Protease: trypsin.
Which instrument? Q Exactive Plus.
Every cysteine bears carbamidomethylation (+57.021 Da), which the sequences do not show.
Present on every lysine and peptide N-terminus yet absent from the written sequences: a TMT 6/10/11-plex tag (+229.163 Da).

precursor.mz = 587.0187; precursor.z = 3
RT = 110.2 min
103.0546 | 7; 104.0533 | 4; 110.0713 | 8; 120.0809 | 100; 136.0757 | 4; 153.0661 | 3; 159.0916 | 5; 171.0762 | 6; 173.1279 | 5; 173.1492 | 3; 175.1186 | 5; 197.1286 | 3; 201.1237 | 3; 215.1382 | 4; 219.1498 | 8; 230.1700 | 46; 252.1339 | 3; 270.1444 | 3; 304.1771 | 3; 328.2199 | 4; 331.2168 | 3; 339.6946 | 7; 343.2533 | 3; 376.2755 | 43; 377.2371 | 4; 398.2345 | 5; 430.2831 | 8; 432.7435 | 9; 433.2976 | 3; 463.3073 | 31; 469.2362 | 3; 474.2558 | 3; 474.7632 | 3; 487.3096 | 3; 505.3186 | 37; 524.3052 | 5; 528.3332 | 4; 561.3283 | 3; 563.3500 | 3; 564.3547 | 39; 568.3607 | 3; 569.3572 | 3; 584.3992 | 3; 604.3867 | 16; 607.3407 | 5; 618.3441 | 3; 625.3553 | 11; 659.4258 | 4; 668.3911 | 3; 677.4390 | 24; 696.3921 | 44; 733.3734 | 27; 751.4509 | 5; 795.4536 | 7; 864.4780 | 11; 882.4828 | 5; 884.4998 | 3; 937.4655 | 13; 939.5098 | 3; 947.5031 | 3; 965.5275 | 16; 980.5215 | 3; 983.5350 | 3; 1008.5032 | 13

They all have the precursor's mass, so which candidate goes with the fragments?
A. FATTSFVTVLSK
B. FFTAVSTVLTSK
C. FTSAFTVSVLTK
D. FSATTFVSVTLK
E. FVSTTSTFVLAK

FFTAVSTVLTSK, option B. Count the b and y ions that match: 4 for A, 11 for B, 3 for C, 3 for D and 3 for E.

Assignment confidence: very strong
Peak annotations: {"y1": 376.2755, "y2": 463.3073, "y3": 564.3547, "y4": 677.4390, "b1": 377.2371, "b2": 524.3052, "b3": 625.3553, "b4": 696.3921, "b5": 795.4536, "b6": 882.4828, "b7": 983.5350, "y4-H2O": 659.4258, "b3-H2O": 607.3407, "b6-H2O": 864.4780, "b7-H2O": 965.5275, "a4": 668.3911, "int. TV-CO": 173.1279, "int. LT-H2O": 197.1286, "int. TV": 201.1237, "int. LT": 215.1382, "F immonium": 120.0809, "tag ion": 230.1700}
Another precursor seems to contribute: TVMGDFGAFVEK, charge 3, m/z 586.99; its peaks: b2 430.2831, y2 505.3186, b3 561.3283, y3 604.3867, b4 618.3441, b5 733.3734, y4 751.4509, b7 937.4655, b8 1008.5032